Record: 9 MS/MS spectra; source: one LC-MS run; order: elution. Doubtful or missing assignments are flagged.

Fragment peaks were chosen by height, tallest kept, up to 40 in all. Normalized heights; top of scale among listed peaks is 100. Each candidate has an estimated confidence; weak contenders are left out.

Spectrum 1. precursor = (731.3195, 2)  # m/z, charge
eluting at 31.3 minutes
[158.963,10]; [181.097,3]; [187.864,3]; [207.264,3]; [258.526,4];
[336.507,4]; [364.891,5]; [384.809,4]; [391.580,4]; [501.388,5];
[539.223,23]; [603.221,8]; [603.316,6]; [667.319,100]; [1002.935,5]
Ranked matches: not identified

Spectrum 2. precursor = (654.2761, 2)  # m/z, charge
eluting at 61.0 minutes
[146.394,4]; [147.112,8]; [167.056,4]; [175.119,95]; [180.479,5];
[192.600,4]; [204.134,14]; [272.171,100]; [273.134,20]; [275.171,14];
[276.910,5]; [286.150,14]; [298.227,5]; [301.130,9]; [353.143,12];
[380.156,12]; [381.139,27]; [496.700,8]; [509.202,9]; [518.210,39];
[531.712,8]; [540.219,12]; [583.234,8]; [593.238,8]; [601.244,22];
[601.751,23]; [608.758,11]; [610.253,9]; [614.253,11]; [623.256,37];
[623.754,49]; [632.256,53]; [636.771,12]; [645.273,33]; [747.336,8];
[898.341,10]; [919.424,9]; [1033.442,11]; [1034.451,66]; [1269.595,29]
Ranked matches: not identified

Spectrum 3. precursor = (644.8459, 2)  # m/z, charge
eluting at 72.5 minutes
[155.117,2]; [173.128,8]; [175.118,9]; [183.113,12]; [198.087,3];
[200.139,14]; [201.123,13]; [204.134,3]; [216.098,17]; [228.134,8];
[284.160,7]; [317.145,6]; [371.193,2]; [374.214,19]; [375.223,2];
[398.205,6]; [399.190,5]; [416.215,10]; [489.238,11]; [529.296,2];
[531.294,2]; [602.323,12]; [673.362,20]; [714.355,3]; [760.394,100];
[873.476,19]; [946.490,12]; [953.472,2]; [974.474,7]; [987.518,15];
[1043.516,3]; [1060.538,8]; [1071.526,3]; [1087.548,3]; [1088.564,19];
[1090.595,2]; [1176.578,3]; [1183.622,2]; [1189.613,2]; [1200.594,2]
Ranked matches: no confident match

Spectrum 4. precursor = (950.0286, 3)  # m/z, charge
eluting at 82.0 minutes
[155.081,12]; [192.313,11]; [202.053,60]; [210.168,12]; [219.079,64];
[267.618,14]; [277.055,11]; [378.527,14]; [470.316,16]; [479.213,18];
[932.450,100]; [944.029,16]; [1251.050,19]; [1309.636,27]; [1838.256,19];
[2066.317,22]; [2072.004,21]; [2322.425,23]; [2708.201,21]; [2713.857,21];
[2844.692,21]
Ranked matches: unknown

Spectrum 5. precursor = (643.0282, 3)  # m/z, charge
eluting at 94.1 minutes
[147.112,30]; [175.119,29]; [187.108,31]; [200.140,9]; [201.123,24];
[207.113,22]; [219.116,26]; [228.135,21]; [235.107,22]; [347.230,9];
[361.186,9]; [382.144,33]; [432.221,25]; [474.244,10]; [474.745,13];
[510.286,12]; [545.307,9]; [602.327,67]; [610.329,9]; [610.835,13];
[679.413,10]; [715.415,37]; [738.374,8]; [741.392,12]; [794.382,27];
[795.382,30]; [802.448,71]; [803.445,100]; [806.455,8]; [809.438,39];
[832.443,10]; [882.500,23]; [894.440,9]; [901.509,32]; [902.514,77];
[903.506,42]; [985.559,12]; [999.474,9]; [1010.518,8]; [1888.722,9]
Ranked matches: {"KLNLEVGAGHVFDTVTVK": 0.85}
Modified residues: none
Molecular formula: C87H143N23O26
Matched intensity: 15%
Order not shown by the fragments: K1-G9, F12-T14, T16-V17
Annotated peaks: y1 147.112 | y3 347.230 | b10++ 510.286 | b6-H2O 679.413 | b14++ 741.392 | y7 809.438 | b16-H2O++ 832.443 | b9 882.500

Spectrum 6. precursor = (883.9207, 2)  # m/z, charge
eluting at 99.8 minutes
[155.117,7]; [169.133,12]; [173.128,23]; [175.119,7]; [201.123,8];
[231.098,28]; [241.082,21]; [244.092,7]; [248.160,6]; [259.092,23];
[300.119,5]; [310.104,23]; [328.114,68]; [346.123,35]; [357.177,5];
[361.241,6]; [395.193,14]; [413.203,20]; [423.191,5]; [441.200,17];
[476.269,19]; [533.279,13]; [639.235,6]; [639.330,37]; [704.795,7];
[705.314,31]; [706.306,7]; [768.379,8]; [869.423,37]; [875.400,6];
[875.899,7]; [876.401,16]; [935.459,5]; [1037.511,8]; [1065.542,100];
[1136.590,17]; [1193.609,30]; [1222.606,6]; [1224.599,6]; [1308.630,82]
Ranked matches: unknown

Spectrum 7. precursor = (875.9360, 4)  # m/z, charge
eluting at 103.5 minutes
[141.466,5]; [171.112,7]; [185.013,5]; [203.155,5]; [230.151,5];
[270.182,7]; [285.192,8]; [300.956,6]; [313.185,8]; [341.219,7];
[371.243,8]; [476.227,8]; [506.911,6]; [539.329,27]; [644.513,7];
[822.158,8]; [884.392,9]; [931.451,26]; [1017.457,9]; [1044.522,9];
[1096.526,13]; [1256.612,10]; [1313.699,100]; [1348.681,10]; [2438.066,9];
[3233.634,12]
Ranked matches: unidentified

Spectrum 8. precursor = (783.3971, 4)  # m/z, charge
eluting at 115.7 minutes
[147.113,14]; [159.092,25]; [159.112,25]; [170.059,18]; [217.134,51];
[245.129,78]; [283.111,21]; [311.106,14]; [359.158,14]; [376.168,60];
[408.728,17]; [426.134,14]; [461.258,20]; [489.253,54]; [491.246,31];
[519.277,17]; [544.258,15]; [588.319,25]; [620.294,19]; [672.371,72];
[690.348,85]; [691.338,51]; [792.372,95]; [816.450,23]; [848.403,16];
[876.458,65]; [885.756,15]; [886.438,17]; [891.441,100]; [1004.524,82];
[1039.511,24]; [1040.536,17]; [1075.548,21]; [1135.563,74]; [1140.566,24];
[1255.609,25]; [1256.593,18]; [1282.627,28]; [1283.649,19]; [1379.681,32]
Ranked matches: {"WGDGKPVIC[+57.0215]QDFITSHTIATSPTVSVGEK": 0.90}
Modified residues: carbamidomethylation on C9
Molecular formula: C138H216N36O45S
Matched intensity: 17%
Order not shown by the fragments: W1-K5, P6-D11, F12-I18, T20-S21, P22-V24, S25-E28
Annotated peaks: y1 147.113 | imm. W 159.092 | y8++ 408.728 | y5 519.277 | b5 544.258 | y8 816.450 | y9-NH3 886.438 | y10 1004.524 | y11 1075.548 | b11 1256.593

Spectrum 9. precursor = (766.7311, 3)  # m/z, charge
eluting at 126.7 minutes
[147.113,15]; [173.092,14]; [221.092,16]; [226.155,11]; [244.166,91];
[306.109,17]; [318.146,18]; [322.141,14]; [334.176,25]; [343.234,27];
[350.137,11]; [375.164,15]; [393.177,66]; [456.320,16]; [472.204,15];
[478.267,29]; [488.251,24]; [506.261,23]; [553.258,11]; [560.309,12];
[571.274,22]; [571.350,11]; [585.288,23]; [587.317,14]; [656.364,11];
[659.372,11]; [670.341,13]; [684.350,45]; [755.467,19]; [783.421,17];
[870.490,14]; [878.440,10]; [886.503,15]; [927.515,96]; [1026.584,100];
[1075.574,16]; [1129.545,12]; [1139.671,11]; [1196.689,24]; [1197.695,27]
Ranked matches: {"ETYGHSLIIDPWGAVVGQVEK": 0.80}
Annotated peaks: y1 147.113 | y5 560.309 | y6 659.372 | y9 886.503 | b10 1129.545
Looks chimeric with: ATYGIVGDALDIVPK (2+, m/z 766.42): b2 173.092 | y2 244.166 | y3 343.234 | b4 393.177 | y4 456.320 | b5 506.261 | y7 755.467 | y8 870.490 | y9 927.515 | y10 1026.584 | y11 1139.671 | y12 1196.689

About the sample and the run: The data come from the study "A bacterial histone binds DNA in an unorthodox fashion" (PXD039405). Sample conditions: organism: Bdellovibrio bacteriovorus; material: cells; extract: whole cell extract; method: Q Exactive, HCD, 120 min gradient. Protease used: trypsin. Fragmented by HCD.